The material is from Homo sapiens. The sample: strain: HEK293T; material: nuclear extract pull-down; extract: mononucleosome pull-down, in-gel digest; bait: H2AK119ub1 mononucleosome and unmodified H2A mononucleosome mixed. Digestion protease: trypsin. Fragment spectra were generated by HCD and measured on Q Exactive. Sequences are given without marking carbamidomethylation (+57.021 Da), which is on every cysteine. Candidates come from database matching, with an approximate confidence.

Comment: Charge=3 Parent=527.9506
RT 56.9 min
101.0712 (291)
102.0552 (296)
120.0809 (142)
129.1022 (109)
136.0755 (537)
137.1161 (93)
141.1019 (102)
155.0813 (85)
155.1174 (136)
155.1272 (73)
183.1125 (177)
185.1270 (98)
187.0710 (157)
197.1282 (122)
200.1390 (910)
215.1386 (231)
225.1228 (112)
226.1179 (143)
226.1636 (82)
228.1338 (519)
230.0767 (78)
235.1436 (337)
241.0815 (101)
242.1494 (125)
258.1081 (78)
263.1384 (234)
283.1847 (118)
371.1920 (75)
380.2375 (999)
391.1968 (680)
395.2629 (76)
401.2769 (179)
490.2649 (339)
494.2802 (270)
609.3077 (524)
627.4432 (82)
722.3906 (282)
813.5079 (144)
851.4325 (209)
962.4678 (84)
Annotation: y1 +K[Label:13C(6)15N(2)] 155.1272 | y2 +A 226.1636 | y3 +G 283.1847 | y4 +P 380.2375 | y5 +N 494.2802 | y6 +D 609.3077 | y7 +L 722.3906 | y8 +E 851.4325 | b2 +NI 228.1338 | b3 +Y 391.1968 | b4 +V 490.2649 | y1-H2O 137.1161 | y9-NH3 962.4678 | a2 200.1390 | PG internal 155.0813 | PGA internal 226.1179 | DN internal 230.0767 | YV-CO internal 235.1436 | LQ internal 242.1494 | QE internal 258.1081 | YV internal 263.1384 | LQE internal 371.1920 | imm(Q) 101.0712 | imm(E) 102.0552 | imm(Y) 136.0755
Sequence: NIYVLQELDNPGAK[Label:13C(6)15N(2)] (prob. 0.99)
Mods: a heavy SILAC label on K14
Molecular formula: C64[13C]6H112N16[15N]2O23
Calculated monoisotopic mass: 1580.8290 Da
Precursor mass error: +0.6 ppm
Share of listed intensity explained: 79%
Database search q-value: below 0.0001
Protein: X-ray repair cross-complementing protein 6 (XRCC6, P12956)
Residues: 101-114
Species: Homo sapiens
Stretches of unproven order: N1-I2, L5-Q6